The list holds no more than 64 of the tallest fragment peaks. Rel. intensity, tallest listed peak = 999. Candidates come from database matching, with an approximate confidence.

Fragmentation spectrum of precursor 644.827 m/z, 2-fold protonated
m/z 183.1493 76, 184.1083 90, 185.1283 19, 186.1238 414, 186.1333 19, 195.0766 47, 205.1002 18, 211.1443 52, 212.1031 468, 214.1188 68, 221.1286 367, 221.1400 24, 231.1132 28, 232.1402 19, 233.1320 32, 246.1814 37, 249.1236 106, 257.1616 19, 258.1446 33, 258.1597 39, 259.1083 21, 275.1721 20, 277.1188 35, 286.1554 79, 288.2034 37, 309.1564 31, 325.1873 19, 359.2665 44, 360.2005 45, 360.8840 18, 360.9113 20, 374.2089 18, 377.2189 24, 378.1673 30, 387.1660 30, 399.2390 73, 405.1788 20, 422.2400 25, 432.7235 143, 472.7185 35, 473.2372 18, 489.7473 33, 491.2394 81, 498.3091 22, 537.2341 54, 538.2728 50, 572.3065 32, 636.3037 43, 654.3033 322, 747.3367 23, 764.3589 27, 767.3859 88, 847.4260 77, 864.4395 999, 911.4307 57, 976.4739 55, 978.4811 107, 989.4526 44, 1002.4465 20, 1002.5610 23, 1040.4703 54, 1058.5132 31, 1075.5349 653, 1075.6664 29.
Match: NVPNPIYMQGR
Conf.: firm
Other contenders: -
Formula: C56H89N17O16S; Theoretical neutral mass: 1287.6394 Da; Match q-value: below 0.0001; Source protein: Bacteriochlorophyll a protein (fmoA, Q46393); Species: Chlorobaculum tepidum; Neutral mass: 1287.639 Da; Residues whose order the peaks leave open: N1-V2, G10-R11
Matched peaks: internal PI-CO (183.15) | internal PN-CO (184.11) | a_2 (186.12) | internal PI (211.14) | internal PN (212.10) | b_2 (214.12) | y_2 (232.14) | internal PNP (309.16) | internal NPI (325.19) | y_3 (360.20) | internal PIY (374.21) | internal PNPI (422.24) | y_7 2+ (432.72) | y_8 2+ (489.75) | y_4 (491.24) | y_9 2+ (538.27) | y_5 (654.30) | y_6 (767.39) | y_7 (864.44) | y_8 (978.48) | y_9-NH3 (1058.51) | y_9 (1075.53)
Probably co-isolated: TFEFQVM(ox)DQK/2 at m/z 644.80, with b_2 (249.12) | y_2 (275.17) | b_3 (378.17) | y_4 (537.23) | y_5 (636.30) | y_6 (764.36) | y_7 (911.43) | y_8 (1040.47)

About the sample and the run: Sample species: Chlorobaculum tepidum TLS. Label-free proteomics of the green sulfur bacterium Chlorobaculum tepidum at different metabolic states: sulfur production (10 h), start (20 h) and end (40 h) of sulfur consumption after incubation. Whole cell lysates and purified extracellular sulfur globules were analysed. Conditions of this sample: material: whole cell lysate; time: 40 hours post incubation. For digestion, trypsin was used. Fragmented using HCD.